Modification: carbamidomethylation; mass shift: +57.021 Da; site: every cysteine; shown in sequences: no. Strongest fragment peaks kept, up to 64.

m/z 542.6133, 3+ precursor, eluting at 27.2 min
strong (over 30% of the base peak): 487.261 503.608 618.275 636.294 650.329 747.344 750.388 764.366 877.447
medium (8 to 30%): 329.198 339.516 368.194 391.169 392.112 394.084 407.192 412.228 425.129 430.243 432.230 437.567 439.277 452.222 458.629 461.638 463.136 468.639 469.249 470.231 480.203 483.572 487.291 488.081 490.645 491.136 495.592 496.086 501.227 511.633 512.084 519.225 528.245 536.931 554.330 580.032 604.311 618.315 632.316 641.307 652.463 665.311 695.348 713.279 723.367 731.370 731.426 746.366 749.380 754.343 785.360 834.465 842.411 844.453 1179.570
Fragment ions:
| m/z | ion |
|---|---|
| 329.20 | y3 |
| 407.19 | b3 |
| 412.23 | y4-H2O |
| 430.24 | y4 |
| 469.25 | y5-H2O |
| 470.23 | y5-NH3 |
| 487.26 | y5 |
| 536.93 | p-NH3 3+ |
| 632.32 | y6-H2O |
| 636.29 | b5 |
| 650.33 | y6 |
| 731.37 | b6-H2O |
| 746.37 | y7-H2O |
| 747.34 | y7-NH3 |
| 749.38 | b6 |
| 764.37 | y7 |
| 844.45 | b7-H2O |
| 877.45 | y8 |
| 1179.57 | b10-NH3 |
Peptide call: KDYQTILNYGTPGR, probability 0.99
Modifications: none; Formula: C72H112N20O23; Mass error: -1.8 ppm; Intensity explained: 44%; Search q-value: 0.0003; Protein's organism: Caulobacter vibrioides; Specificity: one end was not made by the enzyme; Order not fixed by the main ion series: K1-Y3, Q4-T5, P12-R14

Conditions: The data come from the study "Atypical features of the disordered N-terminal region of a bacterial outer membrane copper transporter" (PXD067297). Sample species: Caulobacter vibrioides NA1000. Sample conditions: strain: NA1000; medium: PYE. Digestion enzyme: trypsin. MS used: timsTOF Pro.